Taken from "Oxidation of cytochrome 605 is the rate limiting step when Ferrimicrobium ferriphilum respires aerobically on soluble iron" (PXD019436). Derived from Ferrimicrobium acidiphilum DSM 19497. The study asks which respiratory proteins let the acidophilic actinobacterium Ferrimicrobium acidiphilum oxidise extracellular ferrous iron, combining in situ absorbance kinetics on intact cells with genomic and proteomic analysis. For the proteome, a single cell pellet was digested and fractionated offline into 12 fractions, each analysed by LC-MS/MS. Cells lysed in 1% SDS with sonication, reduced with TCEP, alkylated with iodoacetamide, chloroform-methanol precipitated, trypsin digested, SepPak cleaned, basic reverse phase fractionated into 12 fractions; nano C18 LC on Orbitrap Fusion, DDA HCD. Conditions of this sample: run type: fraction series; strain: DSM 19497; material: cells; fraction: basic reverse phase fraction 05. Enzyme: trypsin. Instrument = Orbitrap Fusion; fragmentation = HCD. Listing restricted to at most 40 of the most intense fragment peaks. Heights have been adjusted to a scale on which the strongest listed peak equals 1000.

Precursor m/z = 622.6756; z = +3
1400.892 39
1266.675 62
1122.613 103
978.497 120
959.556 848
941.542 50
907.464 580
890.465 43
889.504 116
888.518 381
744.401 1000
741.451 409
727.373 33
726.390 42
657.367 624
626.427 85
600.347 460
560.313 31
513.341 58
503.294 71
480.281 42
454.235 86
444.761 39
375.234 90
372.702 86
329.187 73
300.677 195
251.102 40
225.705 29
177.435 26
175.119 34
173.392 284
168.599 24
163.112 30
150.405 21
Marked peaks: [(175.119, "y1"), (375.234, "y3"), (503.294, "y4"), (600.347, "y5"), (300.677, "y5(2+)"), (657.367, "y6"), (329.187, "y6(2+)"), (744.401, "y7"), (372.702, "y7(2+)"), (907.464, "y8"), (454.235, "y8(2+)"), (978.497, "y9"), (513.341, "b5"), (626.427, "b6"), (741.451, "b7"), (888.518, "b8"), (444.761, "b8(2+)"), (959.556, "b9"), (480.281, "b9(2+)"), (1122.613, "b10"), (1266.675, "b12"), (726.390, "y7-18"), (727.373, "y7-17"), (941.542, "b9-18"), (251.102, "int YS")]
Best candidate: KLASLLDFAYSGPQSLR
Probability correct: 99%
Mods: none; Chemical formula: C85H136N22O25; Calculated mass: 1865.0047 Da; Precursor error: +0.1 ppm; Share of listed intensity explained: 90%; Bond coverage: 11 of 16; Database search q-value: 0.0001; Protein match: Acetyl-S-ACP:malonate ACP transferase (madA, A0A0D8FTA8); Residues: 132-148; Organism: Ferrimicrobium acidiphilum; Residues the ladder does not order: K1-L5, S15-L16